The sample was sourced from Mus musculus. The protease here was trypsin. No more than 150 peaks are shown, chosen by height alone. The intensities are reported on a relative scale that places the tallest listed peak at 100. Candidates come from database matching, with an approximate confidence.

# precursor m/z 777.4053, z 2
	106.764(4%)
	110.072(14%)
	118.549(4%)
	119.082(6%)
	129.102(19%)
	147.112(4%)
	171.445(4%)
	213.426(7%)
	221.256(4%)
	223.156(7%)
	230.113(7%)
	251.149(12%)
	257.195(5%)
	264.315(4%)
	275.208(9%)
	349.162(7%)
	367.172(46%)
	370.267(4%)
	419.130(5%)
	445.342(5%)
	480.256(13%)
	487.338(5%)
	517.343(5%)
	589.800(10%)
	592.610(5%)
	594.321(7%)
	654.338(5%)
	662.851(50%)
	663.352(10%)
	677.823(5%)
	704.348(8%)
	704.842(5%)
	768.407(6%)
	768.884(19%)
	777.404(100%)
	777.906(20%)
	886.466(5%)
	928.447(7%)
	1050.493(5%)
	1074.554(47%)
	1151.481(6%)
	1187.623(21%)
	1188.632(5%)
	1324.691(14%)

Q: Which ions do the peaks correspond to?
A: 147.112 = y1, 275.208 = y2, 517.343 = y4, 1074.554 = y9, 1187.623 = y10, 594.321 = y10^2, 1324.691 = y11, 662.851 = y11^2, 230.113 = b2, 367.172 = b3, 480.256 = b4, 704.348 = b12^2, 129.102 = y1-H2O, 257.195 = y2-H2O, 886.466 = y7-NH3, 654.338 = y11-NH3^2, 349.162 = b3-H2O, 768.407 = precursor-H2O^2, 768.884 = precursor-NH3^2, 777.404 = precursor^2, 223.156 = HI-CO internal, 251.149 = HI internal, 110.072 = imm(H), 663.352 = y11^2 isotope, 777.906 = precursor^2 isotope, 1188.632 = y10 isotope

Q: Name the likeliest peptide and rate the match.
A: TQHIGNQEENKKK [0.99]

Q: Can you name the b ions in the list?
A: b2, b3, b4 and b12.

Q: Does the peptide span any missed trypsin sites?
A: Missed sites: 2, after K11 and K12.